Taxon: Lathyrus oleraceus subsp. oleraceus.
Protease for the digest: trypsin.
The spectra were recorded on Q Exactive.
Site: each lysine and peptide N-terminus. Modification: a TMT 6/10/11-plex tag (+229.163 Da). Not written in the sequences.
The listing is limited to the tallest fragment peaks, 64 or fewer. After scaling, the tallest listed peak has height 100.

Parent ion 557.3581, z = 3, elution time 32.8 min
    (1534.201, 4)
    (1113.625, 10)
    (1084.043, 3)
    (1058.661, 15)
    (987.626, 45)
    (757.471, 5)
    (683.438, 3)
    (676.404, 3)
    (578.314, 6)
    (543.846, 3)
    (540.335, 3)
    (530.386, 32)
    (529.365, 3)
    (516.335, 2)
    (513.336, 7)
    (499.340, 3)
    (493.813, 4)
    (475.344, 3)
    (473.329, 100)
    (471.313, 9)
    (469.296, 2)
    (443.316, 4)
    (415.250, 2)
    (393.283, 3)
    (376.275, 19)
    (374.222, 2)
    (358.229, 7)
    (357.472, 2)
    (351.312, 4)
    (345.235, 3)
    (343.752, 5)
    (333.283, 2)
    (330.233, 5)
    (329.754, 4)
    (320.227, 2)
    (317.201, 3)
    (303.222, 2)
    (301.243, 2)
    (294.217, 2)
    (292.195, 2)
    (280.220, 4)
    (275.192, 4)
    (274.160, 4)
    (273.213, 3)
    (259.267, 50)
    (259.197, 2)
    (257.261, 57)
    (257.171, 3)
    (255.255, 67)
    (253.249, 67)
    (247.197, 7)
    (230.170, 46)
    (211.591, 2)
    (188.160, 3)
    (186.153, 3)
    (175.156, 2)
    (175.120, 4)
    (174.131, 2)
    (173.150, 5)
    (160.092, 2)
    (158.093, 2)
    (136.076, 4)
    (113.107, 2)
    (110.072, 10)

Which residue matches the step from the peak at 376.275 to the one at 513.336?
The spacing of 137.061 matches histidine (H), whose residue mass is 137.059.

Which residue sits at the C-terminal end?
K, that is, lysine.

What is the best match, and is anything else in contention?
KVVSDAVHK
Match confidence: 0.99
Lower-ranked matches: none close

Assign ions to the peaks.
376.275 is y1+; 513.336 is y2+; 257.171 is y2++; 683.438 is y4+; 294.217 is b1++; 343.752 is b2++; 393.283 is b3++; 987.626 is b5+; 1058.661 is b6+; 110.072 is imm(H); 230.170 is intact tag

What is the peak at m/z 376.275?
The m/z 376.275 peak is y1+, meaning the last residue (K), charge 1+.

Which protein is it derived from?
Low-temperature-induced 65 kDa protein (KIW84_012911, A0A9D5BIT4, Pisum sativum), residues 951 to 959.

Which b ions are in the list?
b1, b2, b3, b5 and b6.